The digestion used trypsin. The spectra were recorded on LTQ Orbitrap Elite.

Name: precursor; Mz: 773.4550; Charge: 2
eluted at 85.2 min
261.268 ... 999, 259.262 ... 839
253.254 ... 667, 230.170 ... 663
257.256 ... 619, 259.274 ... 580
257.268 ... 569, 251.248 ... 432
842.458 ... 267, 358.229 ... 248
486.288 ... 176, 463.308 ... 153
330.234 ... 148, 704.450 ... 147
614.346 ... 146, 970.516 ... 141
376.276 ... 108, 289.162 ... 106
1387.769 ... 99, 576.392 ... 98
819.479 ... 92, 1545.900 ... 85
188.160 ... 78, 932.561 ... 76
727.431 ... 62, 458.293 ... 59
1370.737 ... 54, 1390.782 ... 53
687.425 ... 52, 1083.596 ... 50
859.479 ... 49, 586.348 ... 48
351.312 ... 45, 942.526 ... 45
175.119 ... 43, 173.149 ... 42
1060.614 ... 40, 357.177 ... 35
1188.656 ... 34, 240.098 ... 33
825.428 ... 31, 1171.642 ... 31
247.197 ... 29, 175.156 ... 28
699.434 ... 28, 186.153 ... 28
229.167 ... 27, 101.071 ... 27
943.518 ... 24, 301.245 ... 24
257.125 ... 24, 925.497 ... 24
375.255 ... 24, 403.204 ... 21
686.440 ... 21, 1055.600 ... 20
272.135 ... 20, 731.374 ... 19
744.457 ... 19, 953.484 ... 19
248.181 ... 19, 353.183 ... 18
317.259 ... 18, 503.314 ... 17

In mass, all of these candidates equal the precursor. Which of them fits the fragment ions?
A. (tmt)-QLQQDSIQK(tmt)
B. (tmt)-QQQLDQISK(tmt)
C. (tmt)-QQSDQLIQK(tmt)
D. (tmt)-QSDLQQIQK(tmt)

Answer: B
For the b and y ions, the match counts are 7 for A, 14 for B, 5 for C and 3 for D.

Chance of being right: 99%
Matched peaks: 101.071 -> immonium Q, 230.170 -> whole tag, 330.234 -> a1, 357.177 -> int(QLD), 358.229 -> b1, 376.276 -> y1, 458.293 -> a2, 463.308 -> y2, 486.288 -> b2, 576.392 -> y3, 586.348 -> a3, 614.346 -> b3, 686.440 -> y4-H2O, 687.425 -> y4-NH3, 699.434 -> a4, 704.450 -> y4, 727.431 -> b4, 819.479 -> y5, 825.428 -> b5-NH3, 842.458 -> b5, 932.561 -> y6, 942.526 -> a6, 953.484 -> b6-NH3, 970.516 -> b6, 1055.600 -> a7, 1060.614 -> y7, 1083.596 -> b7, 1171.642 -> y8-NH3, 1545.900 -> parent